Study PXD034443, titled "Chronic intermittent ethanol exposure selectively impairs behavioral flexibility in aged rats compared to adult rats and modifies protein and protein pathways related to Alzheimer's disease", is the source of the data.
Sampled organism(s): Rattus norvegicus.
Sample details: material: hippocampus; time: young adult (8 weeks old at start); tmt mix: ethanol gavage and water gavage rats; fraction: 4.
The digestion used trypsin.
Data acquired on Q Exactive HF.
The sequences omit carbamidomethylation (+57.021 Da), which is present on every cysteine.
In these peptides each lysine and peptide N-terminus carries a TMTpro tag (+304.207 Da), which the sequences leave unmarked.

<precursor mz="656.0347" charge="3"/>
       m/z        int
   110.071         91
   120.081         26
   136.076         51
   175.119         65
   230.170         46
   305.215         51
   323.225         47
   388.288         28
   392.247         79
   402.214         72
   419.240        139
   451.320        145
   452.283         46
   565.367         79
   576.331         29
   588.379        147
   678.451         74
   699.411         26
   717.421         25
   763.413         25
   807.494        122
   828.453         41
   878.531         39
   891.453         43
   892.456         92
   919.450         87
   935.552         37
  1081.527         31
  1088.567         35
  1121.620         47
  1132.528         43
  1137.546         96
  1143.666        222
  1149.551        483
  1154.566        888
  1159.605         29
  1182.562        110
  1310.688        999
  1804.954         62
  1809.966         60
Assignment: FLLEAGADQEHK
Certainty: 99%
Chemical formula: C76[13C]14H142N18[15N]4O26; Error: +0.3 ppm; Explained intensity: 22%; Observed mass: 1965.082 Da; Order not shown by the fragments: A7-D8
Fragment ions: y1 +K at 451.320, y2 +H at 588.379, y3 +E at 717.421, y7 at 1088.567, y8 +A at 1159.605, b1 +F at 452.283, b2 +L at 565.367, b3 +L at 678.451, b4 +E at 807.494, b5 +A at 878.531, b6 +G at 935.552, b8 +AD at 1121.620, y3-H2O at 699.411, y4-NH3 at 828.453, immonium H at 110.071, immonium F at 120.081, tag ion at 305.215